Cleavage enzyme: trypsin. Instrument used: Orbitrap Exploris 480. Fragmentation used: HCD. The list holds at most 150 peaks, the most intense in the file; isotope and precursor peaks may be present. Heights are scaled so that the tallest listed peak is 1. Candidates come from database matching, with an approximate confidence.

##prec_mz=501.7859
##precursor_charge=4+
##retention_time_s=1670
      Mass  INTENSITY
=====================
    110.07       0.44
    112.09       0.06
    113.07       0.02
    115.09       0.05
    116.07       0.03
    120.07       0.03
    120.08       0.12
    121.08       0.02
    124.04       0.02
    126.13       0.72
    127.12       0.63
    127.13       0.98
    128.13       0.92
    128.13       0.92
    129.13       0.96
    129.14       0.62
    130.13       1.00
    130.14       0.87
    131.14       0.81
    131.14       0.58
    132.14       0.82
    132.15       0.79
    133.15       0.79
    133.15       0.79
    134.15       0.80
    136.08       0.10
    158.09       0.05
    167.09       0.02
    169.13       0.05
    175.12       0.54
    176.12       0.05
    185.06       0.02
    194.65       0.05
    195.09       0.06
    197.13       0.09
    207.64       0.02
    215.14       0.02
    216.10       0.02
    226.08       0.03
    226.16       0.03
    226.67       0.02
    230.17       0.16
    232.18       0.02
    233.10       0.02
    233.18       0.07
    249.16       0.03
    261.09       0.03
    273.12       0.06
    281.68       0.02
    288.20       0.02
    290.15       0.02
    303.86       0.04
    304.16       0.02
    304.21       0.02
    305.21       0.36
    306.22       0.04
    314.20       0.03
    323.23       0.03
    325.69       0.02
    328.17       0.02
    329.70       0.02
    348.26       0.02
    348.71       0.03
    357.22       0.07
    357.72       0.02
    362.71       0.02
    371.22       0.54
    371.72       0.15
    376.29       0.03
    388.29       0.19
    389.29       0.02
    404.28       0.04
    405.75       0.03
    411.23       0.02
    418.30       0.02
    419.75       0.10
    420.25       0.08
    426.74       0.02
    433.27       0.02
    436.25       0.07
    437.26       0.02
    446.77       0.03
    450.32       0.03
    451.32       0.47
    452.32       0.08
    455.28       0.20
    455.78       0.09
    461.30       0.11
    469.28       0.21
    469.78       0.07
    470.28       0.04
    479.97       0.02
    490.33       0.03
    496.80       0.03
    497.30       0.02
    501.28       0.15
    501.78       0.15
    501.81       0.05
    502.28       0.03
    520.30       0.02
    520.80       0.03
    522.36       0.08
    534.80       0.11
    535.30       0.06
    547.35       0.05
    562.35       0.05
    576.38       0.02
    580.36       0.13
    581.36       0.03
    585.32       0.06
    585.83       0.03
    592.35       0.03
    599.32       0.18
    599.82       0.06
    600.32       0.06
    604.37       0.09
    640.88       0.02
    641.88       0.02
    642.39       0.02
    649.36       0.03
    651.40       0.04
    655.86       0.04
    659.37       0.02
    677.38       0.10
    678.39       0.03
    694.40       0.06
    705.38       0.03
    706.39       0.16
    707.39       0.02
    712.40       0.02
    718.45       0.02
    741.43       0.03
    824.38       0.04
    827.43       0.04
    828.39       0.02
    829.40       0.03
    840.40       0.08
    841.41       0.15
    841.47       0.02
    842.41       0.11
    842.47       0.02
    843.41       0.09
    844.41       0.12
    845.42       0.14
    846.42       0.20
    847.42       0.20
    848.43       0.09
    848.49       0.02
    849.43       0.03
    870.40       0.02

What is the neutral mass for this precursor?
Neutral mass = 4 × (m/z − 1.00728) = 2003.114 Da.

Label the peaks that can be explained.
H immonium (110.07), reporter ion (126.13), reporter ion (127.12), reporter ion (127.13), reporter ion (128.13), reporter ion (128.13), reporter ion (129.13), reporter ion (129.14), reporter ion (130.13), reporter ion (130.14), reporter ion (131.14), reporter ion (131.14), reporter ion (132.14), reporter ion (132.15), reporter ion (133.15), reporter ion (133.15), reporter ion (134.15), a2 (167.09), b2 (195.09), y1^2+ (226.16), y2-H2O^2+ (281.68), intact tag (305.21), intact tag isotope (306.22), b3^2+ (314.20), int PVM (328.17), b4-NH3^2+ (362.71), b4^2+ (371.22), b4^2+ isotope (371.72), b5-NH3^2+ (411.23), b5^2+ (419.75), b5^2+ isotope (420.25), y1 (451.32), y1 isotope (452.32), b6^2+ (469.28), b6^2+ isotope (469.78), b6^2+ 2nd isotope (470.28), b7^2+ (534.80), b7^2+ isotope (535.30), y2-H2O (562.35), y2 (580.36), y2 isotope (581.36), b8^2+ (599.32), b8^2+ isotope (599.82), b8^2+ 2nd isotope (600.32), int GK(tmtpro)N (604.37), b9^2+ (655.86), y3-NH3 (677.38), y3-NH3 isotope (678.39), y3 (694.40), b4 (741.43)

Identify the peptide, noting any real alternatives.
HGK(tmtpro)NPVMELNEK(tmtpro) (confidence 0.99)

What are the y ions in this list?
y1, y2 and y3.